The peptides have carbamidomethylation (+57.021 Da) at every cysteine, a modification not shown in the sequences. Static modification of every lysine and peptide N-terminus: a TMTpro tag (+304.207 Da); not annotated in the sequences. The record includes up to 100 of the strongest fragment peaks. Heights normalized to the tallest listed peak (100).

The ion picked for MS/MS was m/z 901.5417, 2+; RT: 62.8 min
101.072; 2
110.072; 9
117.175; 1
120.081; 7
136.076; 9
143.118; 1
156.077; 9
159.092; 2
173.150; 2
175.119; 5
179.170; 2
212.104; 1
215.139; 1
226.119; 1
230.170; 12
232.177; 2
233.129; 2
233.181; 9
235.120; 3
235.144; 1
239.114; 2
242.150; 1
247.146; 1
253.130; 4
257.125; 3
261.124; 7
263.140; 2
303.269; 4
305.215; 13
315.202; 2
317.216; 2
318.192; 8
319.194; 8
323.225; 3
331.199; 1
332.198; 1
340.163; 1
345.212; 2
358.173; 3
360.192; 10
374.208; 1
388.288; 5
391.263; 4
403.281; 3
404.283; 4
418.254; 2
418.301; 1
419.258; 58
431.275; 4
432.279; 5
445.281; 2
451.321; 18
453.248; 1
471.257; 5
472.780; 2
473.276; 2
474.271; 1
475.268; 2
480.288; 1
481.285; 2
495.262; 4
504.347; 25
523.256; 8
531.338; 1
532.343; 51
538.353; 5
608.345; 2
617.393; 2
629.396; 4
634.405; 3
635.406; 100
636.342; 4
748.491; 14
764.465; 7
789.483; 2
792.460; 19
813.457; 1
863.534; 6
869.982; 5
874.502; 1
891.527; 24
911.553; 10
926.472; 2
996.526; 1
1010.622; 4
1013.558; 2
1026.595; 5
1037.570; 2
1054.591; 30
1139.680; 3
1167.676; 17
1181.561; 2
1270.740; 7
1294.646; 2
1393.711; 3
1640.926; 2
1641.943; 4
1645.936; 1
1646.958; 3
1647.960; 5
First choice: NLPYVYIPSK, 0.99
Precursor error: +3.0 ppm | Share of listed intensity explained: 70% | Observed mass: 1801.069 Da | Residues whose order the peaks leave open: none
Identified fragments: 451.321 y1 | 538.353 y2 | 635.406 y3 | 748.491 y4 | 911.553 y5 | 1010.622 y6 | 1270.740 y8 | 419.258 b1 | 532.343 b2 | 629.396 b3 | 792.460 b4 | 891.527 b5 | 1054.591 b6 | 1167.676 b7 | 617.393 y3-H2O | 874.502 b5-NH3 | 1037.570 b6-NH3 | 391.263 a1 | 504.347 a2 | 764.465 a4 | 863.534 a5 | 1026.595 a6 | 1139.680 a7 | 233.129 internal PY-CO | 235.144 internal YV-CO | 261.124 internal PY | 263.140 internal YV | 360.192 internal PYV | 374.208 internal LPY | 473.276 internal LPYV | 523.256 internal PYVY | 636.342 internal PYVYI | 136.076 immonium Y | 305.215 tag ion

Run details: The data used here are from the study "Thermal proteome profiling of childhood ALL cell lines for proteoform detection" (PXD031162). The sample derives from Homo sapiens. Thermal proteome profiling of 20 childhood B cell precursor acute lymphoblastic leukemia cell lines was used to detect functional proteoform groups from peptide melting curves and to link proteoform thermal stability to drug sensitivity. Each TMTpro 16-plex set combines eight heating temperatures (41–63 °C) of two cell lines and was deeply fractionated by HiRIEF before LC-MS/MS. Recorded for this sample: material: cells; health: childhood B cell precursor acute lymphoblastic leukemia; extract: soluble protein after heat treatment; fraction: 55. Digestion: trypsin. Setup: Q Exactive HF, HCD.